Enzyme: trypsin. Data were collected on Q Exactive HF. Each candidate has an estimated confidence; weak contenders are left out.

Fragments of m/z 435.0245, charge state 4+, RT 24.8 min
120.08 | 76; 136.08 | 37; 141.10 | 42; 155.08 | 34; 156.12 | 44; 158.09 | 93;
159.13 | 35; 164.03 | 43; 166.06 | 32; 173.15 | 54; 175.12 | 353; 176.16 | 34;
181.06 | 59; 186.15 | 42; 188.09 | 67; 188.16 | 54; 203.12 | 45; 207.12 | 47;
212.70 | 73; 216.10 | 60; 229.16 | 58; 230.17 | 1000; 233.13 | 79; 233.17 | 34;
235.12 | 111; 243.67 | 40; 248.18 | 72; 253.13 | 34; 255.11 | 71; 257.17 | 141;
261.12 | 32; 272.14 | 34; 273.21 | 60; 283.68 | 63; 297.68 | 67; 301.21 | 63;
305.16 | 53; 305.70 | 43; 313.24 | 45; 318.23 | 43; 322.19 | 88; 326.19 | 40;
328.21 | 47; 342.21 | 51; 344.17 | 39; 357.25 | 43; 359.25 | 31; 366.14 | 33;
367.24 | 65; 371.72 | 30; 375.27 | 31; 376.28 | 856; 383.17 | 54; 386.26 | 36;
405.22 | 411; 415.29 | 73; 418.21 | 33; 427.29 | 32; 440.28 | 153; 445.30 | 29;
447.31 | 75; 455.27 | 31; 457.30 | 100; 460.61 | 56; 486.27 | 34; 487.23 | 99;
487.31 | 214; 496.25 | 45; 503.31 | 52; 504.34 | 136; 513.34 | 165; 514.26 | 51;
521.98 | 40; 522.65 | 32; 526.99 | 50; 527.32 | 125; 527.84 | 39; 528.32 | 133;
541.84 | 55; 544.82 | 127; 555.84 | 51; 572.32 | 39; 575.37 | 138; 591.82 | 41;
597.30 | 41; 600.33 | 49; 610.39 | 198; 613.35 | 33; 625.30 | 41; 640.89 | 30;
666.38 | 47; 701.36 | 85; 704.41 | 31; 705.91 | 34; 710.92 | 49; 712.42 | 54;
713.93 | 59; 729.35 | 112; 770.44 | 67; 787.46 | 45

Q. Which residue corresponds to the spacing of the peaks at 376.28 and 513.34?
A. A gap of 137.06 fits histidine (H), residue mass 137.06.

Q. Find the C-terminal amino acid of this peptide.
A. It is lysine (K).

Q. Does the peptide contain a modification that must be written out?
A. Yep: a TMT 6/10/11-plex tag on the N-terminus, a TMT 6/10/11-plex tag on K6 and a TMT 6/10/11-plex tag on K9.

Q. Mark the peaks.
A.
| m/z | ion |
|---|---|
| 376.28 | y1 |
| 513.34 | y2 |
| 257.17 | y2 2+ |
| 610.39 | y3 |
| 305.70 | y3 2+ |
| 527.84 | y5 2+ |
| 640.89 | y7 2+ |
| 301.21 | b1 |
| 229.16 | b2 2+ |
| 342.21 | b4 2+ |
| 770.44 | b5 |
| 359.25 | y1-NH3 |
| 440.28 | b2-NH3 |
| 666.38 | b4-NH3 |
| 555.84 | b6-NH3 2+ |
| 273.21 | a1 |
| 230.17 | intact tag |

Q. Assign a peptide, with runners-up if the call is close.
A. [+229.1629]-ARPESK[+229.1629]PHK[+229.1629]
ID confidence: almost certain

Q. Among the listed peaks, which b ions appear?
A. b1, b2, b4 and b5.

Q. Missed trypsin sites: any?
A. Missed sites: 0.

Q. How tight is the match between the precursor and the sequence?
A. Theory gives m/z 435.0239; the error is then +1.3 ppm.

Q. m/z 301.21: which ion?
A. The identity of the m/z 301.21 peak is b1: the first residue (A), charge 1+.